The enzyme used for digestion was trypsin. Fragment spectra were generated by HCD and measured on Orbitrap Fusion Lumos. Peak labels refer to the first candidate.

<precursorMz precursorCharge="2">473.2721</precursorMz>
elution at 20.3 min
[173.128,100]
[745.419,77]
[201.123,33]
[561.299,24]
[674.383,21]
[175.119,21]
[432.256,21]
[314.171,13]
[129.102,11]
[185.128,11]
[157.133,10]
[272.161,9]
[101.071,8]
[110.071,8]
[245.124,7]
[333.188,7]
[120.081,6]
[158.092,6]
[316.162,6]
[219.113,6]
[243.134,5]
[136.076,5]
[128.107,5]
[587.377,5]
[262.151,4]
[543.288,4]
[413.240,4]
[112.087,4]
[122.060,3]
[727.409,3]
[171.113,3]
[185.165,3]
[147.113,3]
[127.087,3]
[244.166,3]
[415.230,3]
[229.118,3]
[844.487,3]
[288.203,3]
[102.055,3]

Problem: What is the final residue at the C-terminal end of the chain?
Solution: R, arginine.

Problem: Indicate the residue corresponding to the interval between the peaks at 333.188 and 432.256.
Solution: The separation is 99.068, consistent with valine (V) at residue mass 99.068.

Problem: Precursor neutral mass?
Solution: The value is 944.530 Da, the product of (m/z − 1.00728) and 2.

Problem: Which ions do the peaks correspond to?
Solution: y1 = 175.119 | y2 = 262.151 | y3 = 333.188 | y4 = 432.256 | y5 = 561.299 | y6 = 674.383 | y7 = 745.419 | y8 = 844.487 | b2 = 201.123 | b3 = 272.161 | y1-NH3 = 158.092 | y2-NH3 = 245.124 | y3-NH3 = 316.162 | y4-NH3 = 415.230 | y5-H2O = 543.288 | y7-H2O = 727.409 | a2 = 173.128 | a3 = 244.166 | int. AL-CO = 157.133 | int. VA = 171.113 | int. AL = 185.128 | int. EV = 229.118 | int. LE = 243.134 | int. ALE = 314.171 | int. VALE = 413.240 | immonium E = 102.055 | immonium R-NH3 = 112.087

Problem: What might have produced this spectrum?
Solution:
  TVALEVASR 99%

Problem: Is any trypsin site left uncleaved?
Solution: No missed sites.

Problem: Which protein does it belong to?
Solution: Ketoreductase domain-containing protein (O3P69_001147, A0AAW0UNY0), residues 175 to 183.

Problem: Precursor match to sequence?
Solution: The computed m/z is 473.2718; the error is therefore +0.6 ppm.

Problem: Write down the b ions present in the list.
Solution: b2 and b3.